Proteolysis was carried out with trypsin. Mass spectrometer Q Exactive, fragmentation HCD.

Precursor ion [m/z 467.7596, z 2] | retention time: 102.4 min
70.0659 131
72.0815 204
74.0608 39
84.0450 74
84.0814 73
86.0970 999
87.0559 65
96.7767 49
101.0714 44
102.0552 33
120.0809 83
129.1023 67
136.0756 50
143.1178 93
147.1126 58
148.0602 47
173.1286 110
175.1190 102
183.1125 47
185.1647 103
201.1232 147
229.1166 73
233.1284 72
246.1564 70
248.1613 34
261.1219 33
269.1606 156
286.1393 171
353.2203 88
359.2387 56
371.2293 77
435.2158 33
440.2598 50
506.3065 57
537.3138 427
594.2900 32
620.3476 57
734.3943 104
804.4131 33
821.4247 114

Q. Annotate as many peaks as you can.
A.
| m/z | ion |
|---|---|
| 175.1190 | y1 |
| 246.1564 | y2 |
| 359.2387 | y3 |
| 506.3065 | y4 |
| 620.3476 | y5 |
| 734.3943 | y6 |
| 821.4247 | y7 |
| 201.1232 | b2 |
| 183.1125 | b2-H2O |
| 173.1286 | a2 |
| 86.0970 | Imm-L/I |
| 87.0559 | Imm-N |
| 120.0809 | Imm-F |

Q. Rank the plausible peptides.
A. LSNNFLAR, probability 99%

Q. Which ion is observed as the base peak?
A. m/z 86.0970: Imm-L/I, the immonium ion of leucine or isoleucine.

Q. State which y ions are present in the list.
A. y1, y2, y3, y4, y5, y6 and y7.